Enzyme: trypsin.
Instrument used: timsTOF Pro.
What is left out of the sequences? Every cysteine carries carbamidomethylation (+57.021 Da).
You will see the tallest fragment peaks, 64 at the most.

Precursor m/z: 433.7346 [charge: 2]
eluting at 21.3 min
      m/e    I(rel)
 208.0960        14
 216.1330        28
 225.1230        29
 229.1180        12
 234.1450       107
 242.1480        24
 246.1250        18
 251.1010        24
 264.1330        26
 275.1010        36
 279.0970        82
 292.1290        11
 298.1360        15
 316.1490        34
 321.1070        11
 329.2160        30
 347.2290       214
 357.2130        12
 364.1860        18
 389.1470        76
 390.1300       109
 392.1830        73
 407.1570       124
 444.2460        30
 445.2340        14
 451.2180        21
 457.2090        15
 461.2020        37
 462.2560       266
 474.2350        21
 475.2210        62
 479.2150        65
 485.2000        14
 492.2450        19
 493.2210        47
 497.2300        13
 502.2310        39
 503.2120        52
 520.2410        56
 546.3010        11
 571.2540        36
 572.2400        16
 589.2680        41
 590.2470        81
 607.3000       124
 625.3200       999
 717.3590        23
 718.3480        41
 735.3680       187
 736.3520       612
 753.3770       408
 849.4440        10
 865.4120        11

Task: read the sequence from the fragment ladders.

Neutral precursor mass: 865.455 Da, from m/z 433.7346 at charge 2+.

y series, read from the C-terminus, starting from water plus a proton (19.018):
y2 234.1450: +215.1272 = a gap that may be K + S (this step gives no order)
y3 347.2290: +113.0840 = L/I
y4 462.2560: +115.0270 = D
y5 625.3200: +163.0640 = Y
y6 753.3770: +128.0570 = Q
Spacing between the final y ion and MH+: 113.08 = L/I

Take a proton (1.007) as the start and read the b series from the N-terminus:
b2 242.1480: +241.1407 = a gap that may be L/I + Q (this step gives no order)
b4 520.2410: +278.0930 = a gap that may be D + Y, or F + M, or M + M(+15.99) (this step gives no order)
From the final b ion to the full peptide (MH+, water subtracted): 328.21 = an unassigned stretch

Reading, N- to C-terminus: LQYDL[215.1272] (unresolved stretches are given as masses). Read L as L or I.

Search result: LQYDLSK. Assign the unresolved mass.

215.1272 Da is SK, whose residues add up to 215.127.
The whole peptide comes to 865.455 Da, against 865.455 measured.

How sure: 99%
Fragment matches:
234.1450 y2+
347.2290 y3+
462.2560 y4+
625.3200 y5+
753.3770 y6+
242.1480 b2+
520.2410 b4+
216.1330 y2-H2O+
329.2160 y3-H2O+
444.2460 y4-H2O+
445.2340 y4-NH3+
735.3680 y6-H2O+
736.3520 y6-NH3+
225.1230 b2-NH3+
502.2310 b4-H2O+
503.2120 b4-NH3+
492.2450 a4+
229.1180 int DL
251.1010 int YD-CO
264.1330 int QY-CO
279.0970 int YD
292.1290 int QY
316.1490 int DLS
392.1830 int YDL
407.1570 int QYD
479.2150 int YDLS